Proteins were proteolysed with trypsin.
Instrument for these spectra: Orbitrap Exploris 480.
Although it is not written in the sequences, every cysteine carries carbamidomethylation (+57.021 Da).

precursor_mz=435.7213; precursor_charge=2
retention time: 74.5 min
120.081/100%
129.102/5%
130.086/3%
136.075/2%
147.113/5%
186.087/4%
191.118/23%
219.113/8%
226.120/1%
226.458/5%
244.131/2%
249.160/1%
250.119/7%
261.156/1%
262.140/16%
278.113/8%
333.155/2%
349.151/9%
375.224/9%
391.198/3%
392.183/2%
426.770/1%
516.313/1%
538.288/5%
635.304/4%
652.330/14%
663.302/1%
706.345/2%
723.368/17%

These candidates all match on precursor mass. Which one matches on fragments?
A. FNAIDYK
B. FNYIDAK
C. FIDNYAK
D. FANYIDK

Answer: D

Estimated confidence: near certain, 99%
Fragment annotation: imm F = 120.081, y1-H2O = 129.102, y1-NH3 = 130.086, imm Y = 136.075, y1 = 147.113, int(AN) = 186.087, a2 = 191.118, b2 = 219.113, y2-H2O = 244.131, int(NY-CO) = 250.119, y2 = 262.140, int(NY) = 278.113, b3 = 333.155, int(ANY) = 349.151, y3 = 375.224, int(NYI) = 391.198, int(YID) = 392.183, y4 = 538.288, y5-NH3 = 635.304, y5 = 652.330, y6-NH3 = 706.345, y6 = 723.368